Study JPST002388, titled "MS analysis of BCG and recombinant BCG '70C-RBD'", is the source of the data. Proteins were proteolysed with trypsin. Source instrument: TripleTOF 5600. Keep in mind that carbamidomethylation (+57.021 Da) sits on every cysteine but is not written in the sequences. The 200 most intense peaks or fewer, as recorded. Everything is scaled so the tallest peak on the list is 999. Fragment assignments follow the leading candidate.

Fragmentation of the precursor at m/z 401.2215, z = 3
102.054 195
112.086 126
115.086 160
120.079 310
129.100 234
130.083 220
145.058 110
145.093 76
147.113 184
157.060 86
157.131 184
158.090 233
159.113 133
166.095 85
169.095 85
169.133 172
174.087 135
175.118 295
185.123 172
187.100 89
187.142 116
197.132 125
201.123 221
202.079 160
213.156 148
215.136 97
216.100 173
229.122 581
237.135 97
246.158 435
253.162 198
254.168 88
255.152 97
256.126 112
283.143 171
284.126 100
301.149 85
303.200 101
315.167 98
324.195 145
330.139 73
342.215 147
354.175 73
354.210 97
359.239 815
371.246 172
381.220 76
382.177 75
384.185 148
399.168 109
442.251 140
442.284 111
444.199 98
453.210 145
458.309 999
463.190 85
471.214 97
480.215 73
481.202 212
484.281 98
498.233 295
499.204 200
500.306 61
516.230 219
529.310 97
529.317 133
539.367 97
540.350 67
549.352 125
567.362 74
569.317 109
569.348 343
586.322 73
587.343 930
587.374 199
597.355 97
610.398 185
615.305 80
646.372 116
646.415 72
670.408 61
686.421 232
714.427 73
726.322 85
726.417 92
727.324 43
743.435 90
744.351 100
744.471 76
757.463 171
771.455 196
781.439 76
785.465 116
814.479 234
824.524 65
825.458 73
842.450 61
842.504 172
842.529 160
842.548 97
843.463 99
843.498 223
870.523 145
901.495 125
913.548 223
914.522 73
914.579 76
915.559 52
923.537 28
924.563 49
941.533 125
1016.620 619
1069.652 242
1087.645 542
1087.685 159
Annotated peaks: 175.12 is y1 | 246.16 is y2 | 359.24 is y3 | 458.31 is y4 | 587.34 is y5 | 686.42 is y6 | 757.46 is y7 | 814.48 is y8 | 901.50 is y9 | 202.08 is b2 | 301.15 is b3 | 516.23 is b6 | 615.31 is b7 | 744.35 is b8 | 158.09 is y1-17 | 229.12 is y2-17 | 342.22 is y3-17 | 569.35 is y5-18 | 442.25 is y9-18(2+) | 283.14 is b3-18 | 284.13 is b3-17 | 498.23 is b6-18 | 499.20 is b6-17 | 726.32 is b8-18 | 174.09 is a2 | 145.06 is internal-SG | 213.16 is internal-VL | 216.10 is internal-SGA | 315.17 is internal-VSGA | 102.05 is immonium E | 112.09 is immonium R-17 | 727.32 is b8-18+i
Suggested sequence: NSVSGAVEVLAR
Reliability: 99%
Formula: C50H88N16O18 | Calculated mass: 1200.6463 Da | Mass error: -3.0 ppm | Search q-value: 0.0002 | Residues whose order the peaks leave open: N1-S2